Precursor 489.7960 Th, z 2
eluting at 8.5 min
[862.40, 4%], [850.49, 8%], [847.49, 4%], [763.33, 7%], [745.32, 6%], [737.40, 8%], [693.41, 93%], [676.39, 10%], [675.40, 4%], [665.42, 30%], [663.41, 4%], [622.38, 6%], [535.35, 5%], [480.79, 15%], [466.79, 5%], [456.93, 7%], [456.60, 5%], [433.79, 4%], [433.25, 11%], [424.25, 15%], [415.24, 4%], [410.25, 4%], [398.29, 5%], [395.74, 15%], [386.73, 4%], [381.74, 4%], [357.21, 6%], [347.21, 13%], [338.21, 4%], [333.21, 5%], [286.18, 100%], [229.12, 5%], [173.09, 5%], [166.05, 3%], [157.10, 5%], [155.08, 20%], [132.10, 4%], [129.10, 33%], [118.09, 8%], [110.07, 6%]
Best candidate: KLRHSAPGL
Confidence: confident, 99%
Elemental formula: C43H75N15O11
Calculated monoisotopic mass: 977.5770 Da
Precursor mass error: +0.4 ppm
Share of listed intensity explained: 75%
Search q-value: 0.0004
Measured neutral mass: 977.577 Da
Residues whose order the peaks leave open: none
Explained peaks: 110.07 -> imm. H | 132.10 -> y1 | 155.08 -> int PG | 286.18 -> y3 | 338.21 -> b6-H2O^2 | 347.21 -> b6^2 | 357.21 -> y4 | 386.73 -> b7-H2O^2 | 395.74 -> b7^2 | 398.29 -> b3 | 415.24 -> b8-H2O^2 | 424.25 -> b8^2 | 480.79 -> p-H2O^2 | 535.35 -> b4 | 622.38 -> b5 | 665.42 -> a6 | 675.40 -> b6-H2O | 676.39 -> b6-NH3 | 693.41 -> b6 | 737.40 -> y7 | 847.49 -> b8 | 850.49 -> y8

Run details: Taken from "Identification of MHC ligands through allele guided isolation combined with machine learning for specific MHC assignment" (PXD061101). The sample was obtained from Homo sapiens. Which protease was used? None; the peptides were measured undigested. The instrument was Q Exactive, and the fragmentation method was HCD.